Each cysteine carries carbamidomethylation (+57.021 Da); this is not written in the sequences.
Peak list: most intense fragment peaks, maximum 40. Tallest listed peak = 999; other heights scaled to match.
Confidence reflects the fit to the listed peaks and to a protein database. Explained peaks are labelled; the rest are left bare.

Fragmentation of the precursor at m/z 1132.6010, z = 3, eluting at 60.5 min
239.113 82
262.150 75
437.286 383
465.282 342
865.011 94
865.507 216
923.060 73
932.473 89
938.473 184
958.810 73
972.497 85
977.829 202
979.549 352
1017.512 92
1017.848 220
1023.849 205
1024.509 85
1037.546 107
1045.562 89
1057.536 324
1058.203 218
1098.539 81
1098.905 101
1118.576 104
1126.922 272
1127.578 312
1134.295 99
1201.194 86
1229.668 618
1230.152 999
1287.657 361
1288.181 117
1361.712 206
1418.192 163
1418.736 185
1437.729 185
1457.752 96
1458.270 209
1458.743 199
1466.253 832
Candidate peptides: no confident match

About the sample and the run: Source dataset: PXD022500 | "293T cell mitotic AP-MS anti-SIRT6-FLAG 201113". The sample comes from Homo sapiens. Paclitaxel-arrested 293T cells lysed, anti-FLAG immunoprecipitation, SDS-PAGE, in-gel tryptic digestion; nano-LC C18 120 min gradient, Q Exactive HF-X DDA, ion trap CID MS/MS; Sequest HT/Proteome Discoverer and SAINT scoring. The sample: strain: HEK293T; material: cells; treatment: paclitaxel (mitotic arrest); time: mitosis; medium: DMEM with 10% fetal bovine serum; extract: anti-FLAG immunoprecipitation, in-gel digest. Proteolysis: trypsin. The technique used to fragment the peptides was HCD.